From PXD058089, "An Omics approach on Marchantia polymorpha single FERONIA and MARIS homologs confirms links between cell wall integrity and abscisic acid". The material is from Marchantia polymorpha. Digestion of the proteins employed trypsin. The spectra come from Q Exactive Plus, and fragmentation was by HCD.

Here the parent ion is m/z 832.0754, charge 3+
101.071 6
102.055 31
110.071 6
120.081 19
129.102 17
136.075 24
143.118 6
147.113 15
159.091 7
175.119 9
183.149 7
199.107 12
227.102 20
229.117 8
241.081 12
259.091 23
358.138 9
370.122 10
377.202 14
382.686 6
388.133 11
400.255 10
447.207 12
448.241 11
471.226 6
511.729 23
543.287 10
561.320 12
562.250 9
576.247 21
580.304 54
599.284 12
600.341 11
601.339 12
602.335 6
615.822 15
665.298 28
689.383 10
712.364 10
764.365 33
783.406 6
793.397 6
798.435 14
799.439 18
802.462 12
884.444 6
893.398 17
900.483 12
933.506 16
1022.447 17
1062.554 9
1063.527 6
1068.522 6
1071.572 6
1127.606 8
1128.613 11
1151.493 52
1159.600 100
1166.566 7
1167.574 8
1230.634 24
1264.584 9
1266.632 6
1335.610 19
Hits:
  GAHGENVVEEEIAPEMLQIATEK (prob. 0.99)
Elemental formula: C106H172N28O39S; Calculated monoisotopic mass: 2493.2057 Da; Precursor error: -0.5 ppm; Observed mass: 2493.204 Da
Annotated peaks: 101.071 = a2, 102.055 = imm. E, 110.071 = imm. H, 129.102 = y1-H2O, 147.113 = y1, 199.107 = int(PE-CO), 227.102 = int(PE), 229.117 = int(VE), 241.081 = int(EE-H2O), 259.091 = int(EE), 370.122 = int(EEE-H2O), 377.202 = y3, 382.686 = b8(2+), 388.133 = int(EEE), 447.207 = b9(2+), 448.241 = y4, 471.226 = int(PEML), 511.729 = b10(2+), 561.320 = y5, 576.247 = b11(2+), 580.304 = y10(2+), 599.284 = int(PEMLQ), 615.822 = y11(2+), 665.298 = b7, 689.383 = y6, 712.364 = int(PEMLQI), 764.365 = b8, 802.462 = y7, 893.398 = b9, 933.506 = y8, 1022.447 = b10, 1062.554 = y9, 1151.493 = b11, 1159.600 = y10, 1230.634 = y11, 1264.584 = b12, 1335.610 = b13